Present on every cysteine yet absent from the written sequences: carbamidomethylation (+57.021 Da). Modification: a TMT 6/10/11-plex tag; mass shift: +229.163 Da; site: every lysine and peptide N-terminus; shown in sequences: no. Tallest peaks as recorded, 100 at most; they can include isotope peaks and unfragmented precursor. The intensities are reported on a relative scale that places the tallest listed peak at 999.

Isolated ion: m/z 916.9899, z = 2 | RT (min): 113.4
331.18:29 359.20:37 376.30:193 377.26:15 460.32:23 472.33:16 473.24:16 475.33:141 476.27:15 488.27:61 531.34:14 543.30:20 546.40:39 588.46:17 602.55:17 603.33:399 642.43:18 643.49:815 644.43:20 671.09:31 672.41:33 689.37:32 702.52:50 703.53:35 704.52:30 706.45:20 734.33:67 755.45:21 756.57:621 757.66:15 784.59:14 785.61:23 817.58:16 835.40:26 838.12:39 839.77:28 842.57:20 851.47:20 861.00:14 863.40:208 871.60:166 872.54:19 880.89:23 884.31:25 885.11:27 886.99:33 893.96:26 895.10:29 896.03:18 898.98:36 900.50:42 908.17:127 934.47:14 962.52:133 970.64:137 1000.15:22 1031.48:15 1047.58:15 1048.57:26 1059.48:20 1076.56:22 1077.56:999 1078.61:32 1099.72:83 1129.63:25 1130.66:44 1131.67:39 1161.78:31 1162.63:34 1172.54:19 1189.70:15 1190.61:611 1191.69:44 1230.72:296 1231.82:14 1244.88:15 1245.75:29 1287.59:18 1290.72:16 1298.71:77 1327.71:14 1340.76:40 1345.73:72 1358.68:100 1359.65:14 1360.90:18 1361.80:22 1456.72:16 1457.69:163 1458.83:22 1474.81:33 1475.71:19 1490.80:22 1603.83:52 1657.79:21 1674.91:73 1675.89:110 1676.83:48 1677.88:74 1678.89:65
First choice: EEDMEVDIPAVK
Match confidence: confident, 99%
Mods: only the fixed ones | Elemental formula: C74[13C]8H135N15[15N]2O27S | Cleavages seen: 11 of 11 | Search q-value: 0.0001 | Protein's organism: Homo sapiens | Measured neutral mass: 1831.965 Da
Fragment ions: b7 (1077.56), y4 (643.49), y5 (756.57), b8 (1190.61), b3 (603.33), y9 (1230.72), b5 (863.40), y1 (376.30), y6 (871.60), b11 (1457.69), y2 (475.33), y7 (970.64), b6 (962.52), parent-H2O(2+) (908.17), b10 (1358.68), y8 (1099.72), y10 (1345.73), b4 (734.33), b2 (488.27), b8+i (1191.69), b10-H2O (1340.76), y3 (546.40), a8 (1162.63), y11 (1474.81), b7+i (1078.61), a1 (331.18), a5 (835.40), a2 (460.32), b11+i (1458.83), y4+i (644.43), y11+i (1475.71), y6+i (872.54), y2+i (476.27), y1+i (377.26), y5+i (757.66), b10+i (1359.65), y9+i (1231.82)

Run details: Taxon: Homo sapiens. The digesting enzyme was trypsin. Instrument: Orbitrap Fusion Lumos (fragmentation by CID). Fragment m/z values are accurate only to about 0.5.